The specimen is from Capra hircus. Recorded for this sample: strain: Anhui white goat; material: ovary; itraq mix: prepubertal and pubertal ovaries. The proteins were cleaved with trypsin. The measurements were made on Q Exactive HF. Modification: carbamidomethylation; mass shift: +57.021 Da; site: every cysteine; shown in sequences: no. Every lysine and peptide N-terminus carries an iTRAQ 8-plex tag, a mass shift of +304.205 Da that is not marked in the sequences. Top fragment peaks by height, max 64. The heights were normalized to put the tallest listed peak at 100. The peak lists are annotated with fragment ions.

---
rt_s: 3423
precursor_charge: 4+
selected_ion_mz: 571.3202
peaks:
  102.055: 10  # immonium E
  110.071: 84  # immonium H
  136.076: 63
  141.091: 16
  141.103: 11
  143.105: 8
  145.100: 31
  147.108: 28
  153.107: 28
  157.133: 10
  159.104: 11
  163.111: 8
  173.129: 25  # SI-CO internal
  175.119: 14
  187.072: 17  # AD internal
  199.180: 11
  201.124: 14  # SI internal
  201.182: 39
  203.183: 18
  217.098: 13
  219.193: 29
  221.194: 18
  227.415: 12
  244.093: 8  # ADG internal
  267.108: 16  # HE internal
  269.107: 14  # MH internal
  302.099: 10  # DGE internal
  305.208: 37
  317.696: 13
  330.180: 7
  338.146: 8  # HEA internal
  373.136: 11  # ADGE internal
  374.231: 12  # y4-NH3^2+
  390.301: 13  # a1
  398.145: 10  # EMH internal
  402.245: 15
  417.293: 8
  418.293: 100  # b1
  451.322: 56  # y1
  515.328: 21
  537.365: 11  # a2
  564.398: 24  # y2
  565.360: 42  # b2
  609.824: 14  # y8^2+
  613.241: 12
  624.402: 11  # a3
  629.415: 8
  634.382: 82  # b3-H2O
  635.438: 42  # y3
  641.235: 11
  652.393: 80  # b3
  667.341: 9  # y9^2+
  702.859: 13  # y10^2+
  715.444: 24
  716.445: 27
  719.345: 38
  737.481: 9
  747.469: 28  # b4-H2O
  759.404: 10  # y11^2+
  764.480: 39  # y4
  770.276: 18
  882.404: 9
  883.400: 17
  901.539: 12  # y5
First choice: IFSIIADGEMHEAIK
Conf.: 99%
Other contenders: none
Formula: C89[13C]14H168N24[15N]2O29S | Monoisotopic mass: 2281.2602 Da | Mass error: -3.7 ppm | Bonds covered: 12 of 14 | Neutral mass: 2281.252 Da